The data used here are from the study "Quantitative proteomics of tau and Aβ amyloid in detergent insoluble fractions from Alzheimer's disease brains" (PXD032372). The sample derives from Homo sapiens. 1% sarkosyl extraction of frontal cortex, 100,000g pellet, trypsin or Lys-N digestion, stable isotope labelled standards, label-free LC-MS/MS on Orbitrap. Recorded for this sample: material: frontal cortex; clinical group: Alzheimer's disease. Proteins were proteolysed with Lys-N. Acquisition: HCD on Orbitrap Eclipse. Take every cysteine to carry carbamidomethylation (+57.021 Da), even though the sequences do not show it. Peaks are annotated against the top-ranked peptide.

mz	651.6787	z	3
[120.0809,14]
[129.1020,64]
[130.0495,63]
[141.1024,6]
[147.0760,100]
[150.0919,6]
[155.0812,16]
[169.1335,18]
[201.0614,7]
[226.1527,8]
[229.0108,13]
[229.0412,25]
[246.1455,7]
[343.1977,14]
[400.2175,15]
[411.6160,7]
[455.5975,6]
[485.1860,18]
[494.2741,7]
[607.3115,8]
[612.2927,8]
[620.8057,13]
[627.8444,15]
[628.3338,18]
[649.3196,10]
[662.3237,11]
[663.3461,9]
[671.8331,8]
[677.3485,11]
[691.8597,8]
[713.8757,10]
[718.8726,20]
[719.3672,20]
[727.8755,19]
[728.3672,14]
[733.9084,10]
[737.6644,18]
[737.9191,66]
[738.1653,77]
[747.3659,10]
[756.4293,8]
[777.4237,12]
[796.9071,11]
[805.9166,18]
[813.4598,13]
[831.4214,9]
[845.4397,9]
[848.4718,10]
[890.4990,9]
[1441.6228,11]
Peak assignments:
y1 +Q: 147.0760
y2 +V: 246.1455
y3 +P: 343.1977
y4 +G: 400.2175
y12++: 663.3461
b6: 628.3338
b7 +K: 756.4293
b11++: 620.8057
b12++ +I: 677.3485
b13++ +T: 727.8755
b15++ +VG: 805.9166
y1-NH3: 130.0495
b11-NH3++: 612.2927
b13-H2O++: 718.8726
b13-NH3++: 719.3672
b15-H2O++: 796.9071
b16-H2O++: 845.4397
int GP: 155.0812
int PEEE: 485.1860
Peptide candidates:
- KEAGELKPEEEITVGPVQ, high
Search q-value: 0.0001
Protein match: Coatomer subunit beta (COPB1, P53618)
Taxon: Homo sapiens
Residues whose order the peaks leave open: K1-L6, P8-E11